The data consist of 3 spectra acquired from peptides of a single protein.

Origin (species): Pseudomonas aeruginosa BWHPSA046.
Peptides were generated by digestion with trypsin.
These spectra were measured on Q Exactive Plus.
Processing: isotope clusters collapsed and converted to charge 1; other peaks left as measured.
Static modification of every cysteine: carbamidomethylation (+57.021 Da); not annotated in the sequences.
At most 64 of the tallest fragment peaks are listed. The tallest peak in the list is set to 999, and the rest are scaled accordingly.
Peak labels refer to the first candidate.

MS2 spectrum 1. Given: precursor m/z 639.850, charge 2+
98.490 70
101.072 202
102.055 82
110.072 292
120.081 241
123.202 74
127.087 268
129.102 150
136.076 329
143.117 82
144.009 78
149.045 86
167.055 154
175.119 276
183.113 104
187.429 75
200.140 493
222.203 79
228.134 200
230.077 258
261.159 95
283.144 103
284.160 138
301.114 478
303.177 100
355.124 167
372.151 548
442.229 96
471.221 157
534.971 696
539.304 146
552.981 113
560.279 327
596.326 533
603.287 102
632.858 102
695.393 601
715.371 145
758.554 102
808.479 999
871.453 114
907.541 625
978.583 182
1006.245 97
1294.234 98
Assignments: 175.119 is y1 | 303.177 is y3 | 539.304 is y5 | 596.326 is y6 | 695.393 is y7 | 808.479 is y8 | 907.541 is y9 | 978.583 is y10 | 230.077 is b2 | 301.114 is b3 | 372.151 is b4 | 471.221 is b5 | 355.124 is b4-NH3 | 228.134 is internal VAG | 110.072 is imm(H)
Possible peptides:
* DNAAVIVGHVAGR (prob. 0.99)

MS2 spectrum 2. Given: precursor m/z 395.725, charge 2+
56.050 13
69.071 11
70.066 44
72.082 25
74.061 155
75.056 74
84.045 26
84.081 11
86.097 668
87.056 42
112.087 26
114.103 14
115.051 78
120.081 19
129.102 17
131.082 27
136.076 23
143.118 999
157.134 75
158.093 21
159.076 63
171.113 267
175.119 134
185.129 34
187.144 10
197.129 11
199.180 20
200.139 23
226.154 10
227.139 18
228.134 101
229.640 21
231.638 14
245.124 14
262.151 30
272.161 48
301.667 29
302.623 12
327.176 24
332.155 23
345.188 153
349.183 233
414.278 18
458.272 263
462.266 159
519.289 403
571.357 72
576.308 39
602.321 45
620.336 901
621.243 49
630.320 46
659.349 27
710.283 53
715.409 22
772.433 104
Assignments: 175.119 is y1 | 262.151 is y2 | 349.183 is y3 | 462.266 is y4 | 231.638 is y4++ | 519.289 is y5 | 620.336 is y6 | 171.113 is b2 | 272.161 is b3 | 158.093 is y1-NH3 | 245.124 is y2-NH3 | 332.155 is y3-NH3 | 602.321 is y6-H2O | 301.667 is y6-H2O++ | 715.409 is y7-H2O | 143.118 is a2 | 131.082 is internal TG-CO | 159.076 is internal TG | 74.061 is imm(T) | 86.097 is imm(L/I) | 112.087 is imm(R-NH3)
Possible peptides:
* GITGLSSR (prob. 0.99)

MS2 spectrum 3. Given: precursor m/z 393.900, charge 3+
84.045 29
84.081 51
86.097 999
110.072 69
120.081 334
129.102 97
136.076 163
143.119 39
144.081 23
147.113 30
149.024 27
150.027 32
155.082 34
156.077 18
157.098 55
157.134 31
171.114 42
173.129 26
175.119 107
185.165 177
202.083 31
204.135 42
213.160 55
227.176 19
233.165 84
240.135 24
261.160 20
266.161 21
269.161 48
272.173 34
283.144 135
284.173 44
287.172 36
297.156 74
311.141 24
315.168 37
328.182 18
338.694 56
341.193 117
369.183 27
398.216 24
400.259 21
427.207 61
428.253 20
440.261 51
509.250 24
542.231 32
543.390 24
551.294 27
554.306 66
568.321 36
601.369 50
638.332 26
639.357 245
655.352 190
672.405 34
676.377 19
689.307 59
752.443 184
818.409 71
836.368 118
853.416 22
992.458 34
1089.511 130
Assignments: 147.113 is y1 | 204.135 is y2 | 341.193 is y3 | 440.261 is y4 | 568.321 is y5 | 639.357 is y6 | 752.443 is y7 | 171.114 is b2 | 315.168 is b4 | 428.253 is b5 | 129.102 is y1-H2O | 551.294 is y5-NH3 | 297.156 is b4-H2O | 143.119 is a2 | 287.172 is a4 | 400.259 is a5 | 202.083 is internal GGS | 227.176 is internal IL | 84.045 is imm(Q-NH3) | 84.081 is imm(K-NH3) | 86.097 is imm(L/I) | 110.072 is imm(H)
Possible peptides:
* LGGSILAQVHGK (prob. 0.99)

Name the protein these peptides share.
Phosphoribosylformylglycinamidine synthase (purL, Q9HXN2).

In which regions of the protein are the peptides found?
DNAAVIVGHVAGR (256-268), LGGSILAQVHGK (838-849), GITGLSSR (1246-1253).

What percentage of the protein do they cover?
Of the 1298 residues in the protein, the peptides cover 33, or 3%.